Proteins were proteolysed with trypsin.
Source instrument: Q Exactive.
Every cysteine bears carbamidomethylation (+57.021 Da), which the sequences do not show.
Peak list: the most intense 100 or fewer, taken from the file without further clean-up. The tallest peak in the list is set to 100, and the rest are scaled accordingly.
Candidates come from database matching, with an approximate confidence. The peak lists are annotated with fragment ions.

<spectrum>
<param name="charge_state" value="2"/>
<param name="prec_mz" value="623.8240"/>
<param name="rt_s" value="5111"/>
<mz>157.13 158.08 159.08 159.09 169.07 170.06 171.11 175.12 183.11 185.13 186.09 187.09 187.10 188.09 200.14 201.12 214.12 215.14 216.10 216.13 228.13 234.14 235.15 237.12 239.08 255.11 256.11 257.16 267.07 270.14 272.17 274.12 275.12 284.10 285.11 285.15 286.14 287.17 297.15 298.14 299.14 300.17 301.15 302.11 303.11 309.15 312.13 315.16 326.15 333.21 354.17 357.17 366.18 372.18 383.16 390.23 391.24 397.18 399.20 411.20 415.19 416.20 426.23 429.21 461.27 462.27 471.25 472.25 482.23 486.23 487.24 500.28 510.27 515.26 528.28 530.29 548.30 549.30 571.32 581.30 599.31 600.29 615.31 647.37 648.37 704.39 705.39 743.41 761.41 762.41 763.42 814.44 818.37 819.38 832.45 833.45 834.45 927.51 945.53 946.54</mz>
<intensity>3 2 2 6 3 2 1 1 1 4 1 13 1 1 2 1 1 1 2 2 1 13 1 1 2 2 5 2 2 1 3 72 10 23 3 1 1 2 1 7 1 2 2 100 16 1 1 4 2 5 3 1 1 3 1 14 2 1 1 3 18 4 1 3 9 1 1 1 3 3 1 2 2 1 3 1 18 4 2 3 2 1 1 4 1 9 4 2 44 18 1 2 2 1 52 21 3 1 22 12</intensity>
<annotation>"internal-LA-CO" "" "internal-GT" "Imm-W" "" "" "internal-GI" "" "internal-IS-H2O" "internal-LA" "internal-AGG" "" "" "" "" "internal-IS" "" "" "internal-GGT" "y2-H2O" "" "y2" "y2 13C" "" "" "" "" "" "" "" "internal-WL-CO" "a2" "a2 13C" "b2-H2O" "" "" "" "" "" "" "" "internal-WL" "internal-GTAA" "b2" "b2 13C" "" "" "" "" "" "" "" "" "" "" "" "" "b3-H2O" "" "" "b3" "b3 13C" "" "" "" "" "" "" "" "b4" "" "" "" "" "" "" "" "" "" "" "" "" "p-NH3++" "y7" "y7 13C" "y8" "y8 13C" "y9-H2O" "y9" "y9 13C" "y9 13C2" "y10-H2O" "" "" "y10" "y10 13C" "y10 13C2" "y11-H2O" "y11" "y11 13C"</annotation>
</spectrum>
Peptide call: DWLAGGTAAGISK
Match confidence: 99%
Mods: none
Elemental formula: C55H87N15O18
Share of listed intensity explained: 75%
Neutral mass: 1245.633 Da
Order not fixed by the main ion series: D1-W2, T7-I11, S12-K13